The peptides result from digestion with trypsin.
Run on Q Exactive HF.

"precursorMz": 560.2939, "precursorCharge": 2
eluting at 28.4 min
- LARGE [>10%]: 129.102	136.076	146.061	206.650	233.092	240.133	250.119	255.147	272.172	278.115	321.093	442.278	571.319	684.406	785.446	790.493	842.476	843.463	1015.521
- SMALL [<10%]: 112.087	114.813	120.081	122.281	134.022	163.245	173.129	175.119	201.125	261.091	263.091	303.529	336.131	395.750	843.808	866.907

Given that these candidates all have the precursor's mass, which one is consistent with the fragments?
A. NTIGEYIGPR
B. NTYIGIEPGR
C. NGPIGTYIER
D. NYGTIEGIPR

Option D, NYGTIEGIPR. Matched ions (b and y): 3 for A, 2 for B, 1 for C and 8 for D.

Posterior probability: 0.99
Peaks accounted for:
imm R-NH3	112.087
imm Y	136.076
y1	175.119
a2	250.119
y2-NH3	255.147
b2-NH3	261.091
y2	272.172
b2	278.115
y4	442.278
y5	571.319
y6	684.406
y7	785.446
y8	842.476